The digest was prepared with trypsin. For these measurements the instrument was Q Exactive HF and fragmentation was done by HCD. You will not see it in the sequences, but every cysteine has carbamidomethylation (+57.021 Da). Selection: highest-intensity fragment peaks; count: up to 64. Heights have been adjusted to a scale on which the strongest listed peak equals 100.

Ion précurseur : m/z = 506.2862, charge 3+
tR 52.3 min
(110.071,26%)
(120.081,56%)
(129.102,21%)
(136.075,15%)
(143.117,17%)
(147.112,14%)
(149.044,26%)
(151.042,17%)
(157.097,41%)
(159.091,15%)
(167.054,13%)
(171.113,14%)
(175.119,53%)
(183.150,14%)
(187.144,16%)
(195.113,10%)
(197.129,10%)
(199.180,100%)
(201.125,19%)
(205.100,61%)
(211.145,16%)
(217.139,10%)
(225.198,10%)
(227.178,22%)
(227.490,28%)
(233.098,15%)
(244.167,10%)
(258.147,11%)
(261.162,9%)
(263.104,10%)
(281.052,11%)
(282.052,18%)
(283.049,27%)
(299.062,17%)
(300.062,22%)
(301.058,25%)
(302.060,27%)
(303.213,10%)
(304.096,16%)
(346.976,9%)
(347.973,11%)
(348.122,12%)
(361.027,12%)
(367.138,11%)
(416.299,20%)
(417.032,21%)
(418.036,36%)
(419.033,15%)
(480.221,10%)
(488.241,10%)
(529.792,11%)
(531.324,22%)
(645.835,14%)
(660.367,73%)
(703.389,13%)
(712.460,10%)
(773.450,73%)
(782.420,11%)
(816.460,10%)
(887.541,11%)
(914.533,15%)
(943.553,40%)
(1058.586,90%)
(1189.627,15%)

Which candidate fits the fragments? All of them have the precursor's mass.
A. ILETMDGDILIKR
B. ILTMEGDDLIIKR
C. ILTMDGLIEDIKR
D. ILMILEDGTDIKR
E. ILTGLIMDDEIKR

(C)
Match counts for b and y ions: 5 for A, 8 for B, 12 for C, 6 for D and 7 for E.

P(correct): 0.99
Assigned peaks:
- y1, 175.119
- a2, 199.180
- b2, 227.178
- y2, 303.213
- MDG internal, 304.096
- TMD internal, 348.122
- y3, 416.299
- y9^2+, 529.792
- y4, 531.324
- y11^2+, 645.835
- y5, 660.367
- y6, 773.450
- y8, 943.553
- y9, 1058.586
- y10, 1189.627